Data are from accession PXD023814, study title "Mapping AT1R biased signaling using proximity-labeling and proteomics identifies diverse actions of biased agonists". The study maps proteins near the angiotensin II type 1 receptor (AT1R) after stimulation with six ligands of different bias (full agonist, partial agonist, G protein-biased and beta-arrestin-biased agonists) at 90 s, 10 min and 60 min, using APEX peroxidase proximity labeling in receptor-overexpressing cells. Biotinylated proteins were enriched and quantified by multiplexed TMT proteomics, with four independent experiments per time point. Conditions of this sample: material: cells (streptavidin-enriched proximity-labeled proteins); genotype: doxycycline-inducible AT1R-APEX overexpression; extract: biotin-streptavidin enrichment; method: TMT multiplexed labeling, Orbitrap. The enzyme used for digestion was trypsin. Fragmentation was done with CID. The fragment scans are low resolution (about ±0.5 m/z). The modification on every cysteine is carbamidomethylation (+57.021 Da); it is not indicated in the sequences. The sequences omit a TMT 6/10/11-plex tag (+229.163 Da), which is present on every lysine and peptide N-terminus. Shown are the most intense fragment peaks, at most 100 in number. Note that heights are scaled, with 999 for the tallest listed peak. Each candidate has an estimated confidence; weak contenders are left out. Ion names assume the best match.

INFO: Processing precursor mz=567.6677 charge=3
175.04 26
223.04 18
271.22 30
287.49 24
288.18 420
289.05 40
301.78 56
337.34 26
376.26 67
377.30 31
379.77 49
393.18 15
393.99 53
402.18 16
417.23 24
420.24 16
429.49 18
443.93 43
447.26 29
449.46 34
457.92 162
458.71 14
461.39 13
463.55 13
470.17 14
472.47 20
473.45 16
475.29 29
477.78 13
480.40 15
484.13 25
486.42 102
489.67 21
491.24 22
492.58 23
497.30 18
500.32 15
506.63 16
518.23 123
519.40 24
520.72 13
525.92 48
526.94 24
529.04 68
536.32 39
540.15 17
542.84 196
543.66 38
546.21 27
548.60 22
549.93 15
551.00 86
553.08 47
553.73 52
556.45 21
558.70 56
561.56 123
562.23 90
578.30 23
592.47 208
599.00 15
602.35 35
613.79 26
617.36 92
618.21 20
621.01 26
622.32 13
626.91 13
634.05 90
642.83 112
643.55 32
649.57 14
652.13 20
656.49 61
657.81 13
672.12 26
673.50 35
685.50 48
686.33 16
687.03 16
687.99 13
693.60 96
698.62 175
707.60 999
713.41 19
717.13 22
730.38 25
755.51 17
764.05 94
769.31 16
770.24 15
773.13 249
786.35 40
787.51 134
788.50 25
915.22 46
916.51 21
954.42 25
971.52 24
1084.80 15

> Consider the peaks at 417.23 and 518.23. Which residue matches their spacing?
That is a gap of 101.00, so it matches threonine (T) (residue mass 101.05).

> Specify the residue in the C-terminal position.
R = arginine.

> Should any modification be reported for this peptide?
No modifications to list.

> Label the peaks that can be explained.
175.04 y1, 288.18 y2, 417.23 y3, 518.23 y4, 617.36 y5, 730.38 y6, 787.51 y7, 602.35 b3, 673.50 b4, 786.35 b5, 457.92 b6^2, 971.52 b7, 486.42 b7^2, 542.84 b8^2, 592.47 b9^2, 642.83 b10^2, 707.60 b11^2, 764.05 b12^2, 634.05 b10-H2O^2, 698.62 b11-H2O^2, 561.56 p-H2O^3, 519.40 y4 M+1, 618.21 y5 M+1, 788.50 y7 M+1

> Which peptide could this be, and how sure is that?
1. RSEALQGLVTELR | 99%

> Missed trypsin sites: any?
Missed sites: 1, after R1.

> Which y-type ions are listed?
y1, y2, y3, y4, y5, y6 and y7.

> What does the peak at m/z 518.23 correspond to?
The ion y4 accounts for m/z 518.23: the last 4 residues (TELR), charge 1+.

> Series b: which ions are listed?
b3, b4, b5, b6, b7, b8, b9, b10, b11 and b12.